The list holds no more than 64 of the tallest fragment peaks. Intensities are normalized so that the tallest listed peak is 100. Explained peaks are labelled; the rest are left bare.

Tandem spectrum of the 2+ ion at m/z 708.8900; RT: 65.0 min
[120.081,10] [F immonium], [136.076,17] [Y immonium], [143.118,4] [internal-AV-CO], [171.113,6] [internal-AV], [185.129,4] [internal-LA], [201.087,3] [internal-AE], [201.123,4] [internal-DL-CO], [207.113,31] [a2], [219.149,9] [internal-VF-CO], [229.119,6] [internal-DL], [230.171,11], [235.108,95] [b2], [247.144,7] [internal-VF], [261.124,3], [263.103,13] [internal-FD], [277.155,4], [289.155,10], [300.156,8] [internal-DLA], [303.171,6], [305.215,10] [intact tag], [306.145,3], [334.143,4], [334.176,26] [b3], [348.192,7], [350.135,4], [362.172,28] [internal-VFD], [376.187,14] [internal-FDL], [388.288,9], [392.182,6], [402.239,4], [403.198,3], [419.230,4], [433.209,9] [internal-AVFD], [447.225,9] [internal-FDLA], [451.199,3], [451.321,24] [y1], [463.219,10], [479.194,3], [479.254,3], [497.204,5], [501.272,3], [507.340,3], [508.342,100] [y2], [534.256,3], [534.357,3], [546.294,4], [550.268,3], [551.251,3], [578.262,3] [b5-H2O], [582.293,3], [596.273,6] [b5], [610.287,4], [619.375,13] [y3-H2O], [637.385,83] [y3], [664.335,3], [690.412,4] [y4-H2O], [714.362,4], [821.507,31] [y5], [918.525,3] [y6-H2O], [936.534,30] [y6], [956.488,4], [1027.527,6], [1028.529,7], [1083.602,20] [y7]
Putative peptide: YAVFDLAEGK[TMTpro]
Match probability: 0.99
Mods: a TMTpro tag on K10
Molecular formula: C60[13C]7H102N12[15N]2O19
Cleavages seen: 7 of 9
Precursor neutral mass: 1415.765 Da
Order taken from the database: Y1-A2, L6-A7

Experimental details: Sample origin: Mus musculus. Conditions of this sample: material: heart. The proteins were cleaved with trypsin. Instrument: Orbitrap Fusion Lumos (fragmentation by HCD).